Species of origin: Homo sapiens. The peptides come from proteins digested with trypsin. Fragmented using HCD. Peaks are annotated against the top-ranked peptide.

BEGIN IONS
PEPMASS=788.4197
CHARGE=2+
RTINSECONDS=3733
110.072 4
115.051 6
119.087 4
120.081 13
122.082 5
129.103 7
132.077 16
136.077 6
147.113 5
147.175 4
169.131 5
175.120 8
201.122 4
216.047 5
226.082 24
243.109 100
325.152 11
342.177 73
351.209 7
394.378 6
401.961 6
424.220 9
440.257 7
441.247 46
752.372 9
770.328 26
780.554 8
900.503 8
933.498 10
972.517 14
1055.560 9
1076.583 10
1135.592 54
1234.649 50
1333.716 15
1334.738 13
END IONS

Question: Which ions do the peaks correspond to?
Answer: 147.113 (y1 +K), 972.517 (y8), 1234.649 (y10 +VY), 1333.716 (y11 +V), 243.109 (b2 +NQ), 342.177 (b3 +V), 441.247 (b4 +V), 1135.592 (b10), 129.103 (y1-H2O), 226.082 (b2-NH3), 325.152 (b3-NH3), 424.220 (b4-NH3), 120.081 (F immonium), 136.077 (Y immonium)

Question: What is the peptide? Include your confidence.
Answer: NQVVYSTMLVFFK
Assignment confidence: confident, 99%

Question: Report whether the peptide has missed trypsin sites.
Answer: Count: 0.

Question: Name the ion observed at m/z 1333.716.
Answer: Peak m/z 1333.716 -> y11: the last 11 residues (VVYSTMLVFFK), charge 1+.